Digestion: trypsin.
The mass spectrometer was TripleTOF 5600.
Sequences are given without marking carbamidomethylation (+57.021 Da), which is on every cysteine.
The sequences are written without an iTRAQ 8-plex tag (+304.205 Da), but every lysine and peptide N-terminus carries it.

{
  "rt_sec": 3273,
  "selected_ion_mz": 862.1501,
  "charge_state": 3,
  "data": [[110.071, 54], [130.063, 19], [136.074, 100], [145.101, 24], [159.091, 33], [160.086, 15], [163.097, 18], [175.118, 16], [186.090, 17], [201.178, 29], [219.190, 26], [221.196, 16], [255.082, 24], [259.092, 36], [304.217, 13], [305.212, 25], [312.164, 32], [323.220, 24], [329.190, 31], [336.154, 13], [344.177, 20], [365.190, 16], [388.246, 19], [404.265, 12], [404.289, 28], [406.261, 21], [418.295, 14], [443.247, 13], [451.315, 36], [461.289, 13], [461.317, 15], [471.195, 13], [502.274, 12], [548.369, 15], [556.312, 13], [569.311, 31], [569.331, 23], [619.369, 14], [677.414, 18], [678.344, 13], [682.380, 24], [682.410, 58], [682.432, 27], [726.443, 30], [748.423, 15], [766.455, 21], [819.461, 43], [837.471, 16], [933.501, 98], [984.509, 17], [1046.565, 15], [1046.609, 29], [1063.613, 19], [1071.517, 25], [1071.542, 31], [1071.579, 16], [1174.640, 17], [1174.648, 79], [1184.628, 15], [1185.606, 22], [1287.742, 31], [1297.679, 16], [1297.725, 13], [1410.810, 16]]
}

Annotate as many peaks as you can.
110.071  immonium H
136.074  immonium Y
175.118  y1
259.092  int. EE
305.212  intact tag
312.164  y3-NH3
329.190  y3
365.190  int. IHN
406.261  b1
443.247  int. ILSE
556.312  y5
569.331  b2
682.410  b3
819.461  b4
837.471  y8-H2O
933.501  b5
984.509  y9
1046.609  b6
1071.542  y10
1174.648  b7
1184.628  y11
1287.742  b8
1297.725  y12
1410.810  y13

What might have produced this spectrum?
TYIHNIQIILSEELGVQPGR
Confidence: confident, 99%

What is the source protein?
Glucose-6-phosphate 1-dehydrogenase (Ahy_A06g027291, A0A445CN56), residues 832 to 851.

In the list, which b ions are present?
b1, b2, b3, b4, b5, b6, b7 and b8.

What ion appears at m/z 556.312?
m/z: 556.312 | Ion: y5 | Description: the last 5 residues (VQPGR), charge 1+

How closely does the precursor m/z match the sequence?
By calculation the m/z is 862.1515, which means an error of -1.7 ppm.